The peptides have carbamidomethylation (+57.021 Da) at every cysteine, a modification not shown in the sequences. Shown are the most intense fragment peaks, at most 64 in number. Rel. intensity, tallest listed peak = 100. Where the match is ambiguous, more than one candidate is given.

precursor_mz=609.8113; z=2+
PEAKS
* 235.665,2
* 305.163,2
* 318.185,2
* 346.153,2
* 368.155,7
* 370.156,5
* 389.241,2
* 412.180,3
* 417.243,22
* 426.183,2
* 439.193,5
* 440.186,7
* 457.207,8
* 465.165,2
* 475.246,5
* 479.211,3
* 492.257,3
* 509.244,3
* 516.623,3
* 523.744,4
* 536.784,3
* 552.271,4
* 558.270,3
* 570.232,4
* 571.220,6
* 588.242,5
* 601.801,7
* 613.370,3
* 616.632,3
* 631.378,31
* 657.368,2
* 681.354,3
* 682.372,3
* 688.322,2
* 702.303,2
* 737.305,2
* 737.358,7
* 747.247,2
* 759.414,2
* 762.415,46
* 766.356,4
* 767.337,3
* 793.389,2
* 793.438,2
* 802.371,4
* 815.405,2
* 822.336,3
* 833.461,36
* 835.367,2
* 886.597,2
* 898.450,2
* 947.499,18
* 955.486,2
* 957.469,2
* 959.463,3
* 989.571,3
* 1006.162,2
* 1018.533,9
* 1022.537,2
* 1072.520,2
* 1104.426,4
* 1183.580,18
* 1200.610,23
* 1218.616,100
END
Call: EAANAMK(hib)LER (90%)
Mods: hydroxyisobutyrylation on K7 | Theoretical neutral mass: 1217.6074 Da | Mass error: +0.5 ppm | Intensity explained: 65% | Bond coverage: 6 of 9 | Neutral mass: 1217.608 Da
Peak identities: 368.155 is b4-H2O, 417.243 is y3, 439.193 is b5-H2O, 440.186 is b5-NH3, 457.207 is b5, 536.784 is y9-NH3²⁺, 570.232 is b6-H2O, 571.220 is b6-NH3, 588.242 is b6, 613.370 is y4-H2O, 631.378 is y4, 762.415 is y5, 802.371 is b7, 833.461 is y6, 898.450 is b8-NH3, 947.499 is y7, 1018.533 is y8, 1218.616 is parent

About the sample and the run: The origin of the sample is Mus musculus. The sample: material: kidney. Digestion enzyme: trypsin. The instrument was timsTOF Pro. Processing: isotope clusters collapsed and converted to charge 1; other peaks left as measured.